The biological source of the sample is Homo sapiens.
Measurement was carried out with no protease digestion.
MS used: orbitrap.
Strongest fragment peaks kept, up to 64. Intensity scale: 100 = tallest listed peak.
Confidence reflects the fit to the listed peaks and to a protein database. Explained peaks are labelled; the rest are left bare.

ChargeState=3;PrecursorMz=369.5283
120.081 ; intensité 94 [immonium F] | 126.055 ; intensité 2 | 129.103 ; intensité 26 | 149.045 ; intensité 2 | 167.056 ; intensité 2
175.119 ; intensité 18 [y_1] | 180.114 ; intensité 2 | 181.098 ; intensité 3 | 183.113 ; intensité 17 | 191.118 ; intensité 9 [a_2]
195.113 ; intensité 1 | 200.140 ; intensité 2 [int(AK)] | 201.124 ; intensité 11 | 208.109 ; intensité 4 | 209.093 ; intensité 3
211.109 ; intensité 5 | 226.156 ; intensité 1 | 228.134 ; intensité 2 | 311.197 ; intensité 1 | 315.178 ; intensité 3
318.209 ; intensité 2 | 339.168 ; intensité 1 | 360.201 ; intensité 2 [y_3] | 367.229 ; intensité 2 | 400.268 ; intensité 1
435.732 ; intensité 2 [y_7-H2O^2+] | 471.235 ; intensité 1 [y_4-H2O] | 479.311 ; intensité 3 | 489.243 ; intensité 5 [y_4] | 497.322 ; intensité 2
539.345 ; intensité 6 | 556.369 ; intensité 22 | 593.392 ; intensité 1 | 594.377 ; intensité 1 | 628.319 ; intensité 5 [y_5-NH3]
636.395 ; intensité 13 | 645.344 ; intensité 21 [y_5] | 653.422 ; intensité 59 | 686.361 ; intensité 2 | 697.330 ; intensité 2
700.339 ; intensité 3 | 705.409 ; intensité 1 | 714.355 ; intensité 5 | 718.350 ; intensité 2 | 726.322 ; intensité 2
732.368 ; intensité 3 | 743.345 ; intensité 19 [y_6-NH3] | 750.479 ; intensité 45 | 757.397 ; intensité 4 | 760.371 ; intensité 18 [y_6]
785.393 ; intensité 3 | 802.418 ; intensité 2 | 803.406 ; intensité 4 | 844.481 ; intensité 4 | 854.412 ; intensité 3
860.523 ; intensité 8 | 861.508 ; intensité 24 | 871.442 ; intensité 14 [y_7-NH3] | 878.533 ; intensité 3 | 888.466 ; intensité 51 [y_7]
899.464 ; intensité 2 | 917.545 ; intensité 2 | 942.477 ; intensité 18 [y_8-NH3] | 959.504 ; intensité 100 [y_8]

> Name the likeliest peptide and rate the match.
#1 FAKDRENAR | very strong